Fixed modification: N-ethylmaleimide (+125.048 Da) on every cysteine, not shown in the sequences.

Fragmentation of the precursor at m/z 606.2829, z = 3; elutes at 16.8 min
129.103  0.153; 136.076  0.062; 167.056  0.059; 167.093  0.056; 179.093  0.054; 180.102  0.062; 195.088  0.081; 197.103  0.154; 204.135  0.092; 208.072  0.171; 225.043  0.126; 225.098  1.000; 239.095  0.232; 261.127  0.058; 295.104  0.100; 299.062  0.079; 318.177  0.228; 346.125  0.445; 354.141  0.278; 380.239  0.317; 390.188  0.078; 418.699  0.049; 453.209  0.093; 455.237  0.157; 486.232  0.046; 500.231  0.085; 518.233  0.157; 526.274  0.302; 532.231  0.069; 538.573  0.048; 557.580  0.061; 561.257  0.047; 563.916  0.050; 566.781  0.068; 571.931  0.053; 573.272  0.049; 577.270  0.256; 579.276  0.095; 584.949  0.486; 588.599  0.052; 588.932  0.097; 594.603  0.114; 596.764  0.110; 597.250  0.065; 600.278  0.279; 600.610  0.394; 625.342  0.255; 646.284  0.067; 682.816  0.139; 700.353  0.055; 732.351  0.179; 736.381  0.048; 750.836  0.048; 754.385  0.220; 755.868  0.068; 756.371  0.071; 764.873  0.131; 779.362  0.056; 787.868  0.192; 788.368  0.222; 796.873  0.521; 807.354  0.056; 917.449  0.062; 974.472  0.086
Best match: SHEVKDM[Oxidation]GYEVAHNGK [confident]
Calculated mass: 1815.8210 Da; Matched intensity: 65%; Bonds covered: 13 of 15; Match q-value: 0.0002; Protein: protein-serine/threonine phosphatase (PpD3, Q9VH81); Observed mass: 1815.827 Da; Residues the ladder does not order: K5-D6, G15-K16
Labelled peaks: {"y2+": 204.135, "y3+": 318.177, "y4+": 455.237, "y5+": 526.274, "y6+": 625.342, "y7+": 754.385, "y8+": 917.449, "y9+": 974.472, "y10++": 561.257, "y12++": 682.816, "y13++": 732.351, "y14++": 796.873, "y15+++": 577.270, "b2+": 225.098, "b3+": 354.141, "b4+": 453.209, "b9++": 532.231, "b11++": 646.284, "b14++": 807.354, "y1-H2O+": 129.103, "y7-H2O+": 736.381, "y13-CH4SO++": 700.353, "y14-CH4SO++": 764.873, "y14-H2O++": 787.868, "a2+": 197.103, "precursor-CH4SO+++": 584.949, "precursor-H2O+++": 600.278, "precursor-NH3+++": 600.610, "imm(Y)": 136.076, "y14-H2O++ isotope": 788.368}

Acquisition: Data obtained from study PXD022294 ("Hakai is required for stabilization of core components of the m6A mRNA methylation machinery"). Biological source: Drosophila melanogaster. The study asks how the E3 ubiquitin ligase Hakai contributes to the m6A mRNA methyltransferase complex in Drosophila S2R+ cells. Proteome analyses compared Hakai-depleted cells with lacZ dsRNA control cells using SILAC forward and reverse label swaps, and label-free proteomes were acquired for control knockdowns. Experimental condition: strain: S2R+; material: cells; silac mix: Hakai knockdown (heavy) vs lacZ control knockdown (light), forward. Digestion was done with trypsin. Measured on Q Exactive Plus (HCD).